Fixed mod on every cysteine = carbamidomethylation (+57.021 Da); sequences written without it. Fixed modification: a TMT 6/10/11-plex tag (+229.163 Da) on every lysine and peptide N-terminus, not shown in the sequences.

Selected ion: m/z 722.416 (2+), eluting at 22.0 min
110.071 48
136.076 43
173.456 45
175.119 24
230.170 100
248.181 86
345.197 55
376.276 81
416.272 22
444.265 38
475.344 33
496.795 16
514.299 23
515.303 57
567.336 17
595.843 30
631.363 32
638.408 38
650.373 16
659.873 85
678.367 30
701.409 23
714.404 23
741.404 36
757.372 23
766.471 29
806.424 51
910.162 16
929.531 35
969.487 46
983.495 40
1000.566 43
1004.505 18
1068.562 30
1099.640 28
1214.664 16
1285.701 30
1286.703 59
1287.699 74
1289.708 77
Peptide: DVAYQYVK (99%)
Elemental formula: C62[13C]8H108N12[15N]2O18
Calculated mass: 1442.8175 Da
Share of listed intensity explained: 48%
Bond coverage: 7 of 7
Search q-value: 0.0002
Source protein: Single-stranded DNA-binding protein, mitochondrial (SSBP1, Q04837)
Position in protein: 96-103
Protein's organism: Homo sapiens
Measured neutral mass: 1442.817 Da
Order taken from the database: none
What each peak is:
376.28 y1
475.34 y2
638.41 y3
766.47 y4
929.53 y5
1000.57 y6
1099.64 y7
345.20 b1
444.27 b2
515.30 b3
678.37 b4
806.42 b5
969.49 b6
1068.56 b7
416.27 a2
650.37 a4
136.08 imm(Y)
230.17 intact tag

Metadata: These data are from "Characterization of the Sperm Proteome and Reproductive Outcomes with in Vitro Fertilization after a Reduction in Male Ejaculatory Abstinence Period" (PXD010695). Organism: Homo sapiens. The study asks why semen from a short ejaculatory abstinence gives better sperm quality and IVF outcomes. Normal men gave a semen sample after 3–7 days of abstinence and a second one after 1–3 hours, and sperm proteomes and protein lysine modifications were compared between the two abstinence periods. Sample details: material: sperm from semen; clinical group: normal. Protein cleavage by trypsin. Note that the data were acquired on Orbitrap Fusion with HCD fragmentation.